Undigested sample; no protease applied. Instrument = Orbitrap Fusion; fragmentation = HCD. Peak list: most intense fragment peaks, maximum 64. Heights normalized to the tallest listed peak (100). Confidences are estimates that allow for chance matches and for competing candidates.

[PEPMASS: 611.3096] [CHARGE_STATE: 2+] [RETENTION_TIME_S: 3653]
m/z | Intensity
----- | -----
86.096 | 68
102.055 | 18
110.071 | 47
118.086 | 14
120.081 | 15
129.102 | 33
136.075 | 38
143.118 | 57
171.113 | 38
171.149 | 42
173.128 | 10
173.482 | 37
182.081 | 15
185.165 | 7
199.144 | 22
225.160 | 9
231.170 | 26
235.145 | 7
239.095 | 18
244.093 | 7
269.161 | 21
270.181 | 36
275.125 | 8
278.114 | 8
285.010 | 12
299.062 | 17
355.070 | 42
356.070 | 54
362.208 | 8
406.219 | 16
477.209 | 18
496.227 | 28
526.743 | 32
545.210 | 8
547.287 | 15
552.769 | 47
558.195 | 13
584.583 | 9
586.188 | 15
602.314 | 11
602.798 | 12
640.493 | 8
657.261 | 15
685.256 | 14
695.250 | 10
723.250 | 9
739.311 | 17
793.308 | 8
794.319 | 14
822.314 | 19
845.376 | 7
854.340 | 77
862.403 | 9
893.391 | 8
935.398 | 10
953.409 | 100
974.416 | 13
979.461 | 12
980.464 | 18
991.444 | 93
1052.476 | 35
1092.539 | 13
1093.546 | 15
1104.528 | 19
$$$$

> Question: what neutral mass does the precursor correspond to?
Neutral mass: 1220.605 Da; formula: (m/z − 1.00728) × 2.

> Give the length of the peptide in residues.
Its length is 11 residues.

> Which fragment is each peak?
86.096: imm L/I, 102.055: imm E, 118.086: y1, 136.075: imm Y, 171.149: a2, 199.144: b2, 231.170: y2, 362.208: b3, 547.287: b5, 602.798: precursor-NH3^2, 845.376: b8-NH3, 862.403: b8, 974.416: b9-NH3, 991.444: b9, 1104.528: b10

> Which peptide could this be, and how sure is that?
VVYNASNNELV - confident, 99%

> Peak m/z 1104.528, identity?
m/z 1104.528 is assigned as b10, that is, the first 10 residues (VVYNASNNEL), charge 1+.

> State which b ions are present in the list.
b2, b3, b5, b8, b9 and b10.

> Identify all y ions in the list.
y1 and y2.